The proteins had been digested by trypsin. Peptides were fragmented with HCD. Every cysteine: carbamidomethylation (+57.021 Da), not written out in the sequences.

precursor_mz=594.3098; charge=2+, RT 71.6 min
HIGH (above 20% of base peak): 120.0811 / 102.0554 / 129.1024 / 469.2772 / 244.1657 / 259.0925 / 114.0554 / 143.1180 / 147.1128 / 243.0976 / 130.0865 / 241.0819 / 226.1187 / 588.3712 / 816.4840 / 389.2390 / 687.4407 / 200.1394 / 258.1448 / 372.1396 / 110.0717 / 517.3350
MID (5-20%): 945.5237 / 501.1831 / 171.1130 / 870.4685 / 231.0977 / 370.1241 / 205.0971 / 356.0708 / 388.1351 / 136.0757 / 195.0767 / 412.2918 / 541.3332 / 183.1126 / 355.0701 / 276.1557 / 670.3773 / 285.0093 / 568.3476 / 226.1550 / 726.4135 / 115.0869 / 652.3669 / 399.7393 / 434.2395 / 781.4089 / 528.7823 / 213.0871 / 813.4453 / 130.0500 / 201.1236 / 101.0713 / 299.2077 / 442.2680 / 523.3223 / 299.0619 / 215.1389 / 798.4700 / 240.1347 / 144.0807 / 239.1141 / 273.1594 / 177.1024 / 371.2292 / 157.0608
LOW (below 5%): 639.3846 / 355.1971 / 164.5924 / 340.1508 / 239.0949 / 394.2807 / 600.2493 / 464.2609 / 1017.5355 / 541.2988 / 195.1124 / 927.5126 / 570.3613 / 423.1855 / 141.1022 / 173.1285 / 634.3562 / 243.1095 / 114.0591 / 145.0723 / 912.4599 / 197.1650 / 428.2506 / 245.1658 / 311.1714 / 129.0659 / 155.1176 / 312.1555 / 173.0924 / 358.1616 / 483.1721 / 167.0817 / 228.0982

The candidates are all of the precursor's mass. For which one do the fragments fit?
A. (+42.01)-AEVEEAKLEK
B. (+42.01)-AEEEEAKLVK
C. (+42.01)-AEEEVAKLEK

Final answer: C, (+42.01)-AEEEVAKLEK. A count of matched b and y ions gives 10 for A, 8 for B and 14 for C.

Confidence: 99%
Annotated peaks: 102.0554 [imm E], 114.0554 [b1], 129.1024 [y1-H2O], 130.0865 [y1-NH3], 147.1128 [y1], 243.0976 [b2], 258.1448 [y2-H2O], 276.1557 [y2], 299.2077 [int VAK], 340.1508 [int EEV-H2O], 358.1616 [int EEV], 370.1241 [int EEE-H2O], 371.2292 [y3-H2O], 372.1396 [b3], 388.1351 [int EEE], 389.2390 [y3], 399.7393 [y7-H2O++], 412.2918 [int VAKL], 428.2506 [int EVAK], 442.2680 [int AKLE], 464.2609 [y8-H2O++], 483.1721 [b4-H2O], 501.1831 [b4], 517.3350 [y4], 528.7823 [y9-H2O++], 570.3613 [y5-H2O], 588.3712 [y5], 600.2493 [b5], 687.4407 [y6], 798.4700 [y7-H2O], 816.4840 [y7], 912.4599 [b8], 927.5126 [y8-H2O], 945.5237 [y8]